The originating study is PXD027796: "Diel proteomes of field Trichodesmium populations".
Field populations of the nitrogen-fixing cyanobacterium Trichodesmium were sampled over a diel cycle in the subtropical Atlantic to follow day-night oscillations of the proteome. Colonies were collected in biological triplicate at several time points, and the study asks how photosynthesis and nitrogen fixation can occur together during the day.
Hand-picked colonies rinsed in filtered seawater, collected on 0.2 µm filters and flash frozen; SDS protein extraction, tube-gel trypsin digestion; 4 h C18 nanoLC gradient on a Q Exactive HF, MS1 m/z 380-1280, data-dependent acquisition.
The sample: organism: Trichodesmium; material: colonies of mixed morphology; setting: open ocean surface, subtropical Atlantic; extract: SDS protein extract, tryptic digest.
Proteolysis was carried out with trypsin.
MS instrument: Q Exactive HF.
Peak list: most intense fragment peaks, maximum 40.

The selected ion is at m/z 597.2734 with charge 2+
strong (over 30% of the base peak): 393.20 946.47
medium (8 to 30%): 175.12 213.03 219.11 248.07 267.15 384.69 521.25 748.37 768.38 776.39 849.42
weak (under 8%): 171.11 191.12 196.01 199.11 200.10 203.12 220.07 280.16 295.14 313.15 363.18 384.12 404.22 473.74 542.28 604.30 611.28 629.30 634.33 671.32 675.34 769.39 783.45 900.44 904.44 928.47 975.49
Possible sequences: {"SC[Carbamidomethyl]PTNLGTGMR": "confident, 99%"}
PTMs: carbamidomethylation on C2
Molecular formula: C46H80N16O17S2
Calculated mass: 1192.5329 Da
Share of listed intensity explained: 36%
Bonds covered: 7 of 10
Precursor neutral mass: 1192.532 Da
Specificity: one end was not made by the enzyme
Order taken from the database: S1-C2, G7-T8, G9-M10
Peak annotations:
  175.12 y1
  220.07 a2
  248.07 b2
  295.14 internal-PTN-H2O
  313.15 internal-PTN
  363.18 y3
  473.74 y9(2+)
  521.25 y5
  634.33 y6
  748.37 y7
  849.42 y8
  928.47 y9-H2O
  946.47 y9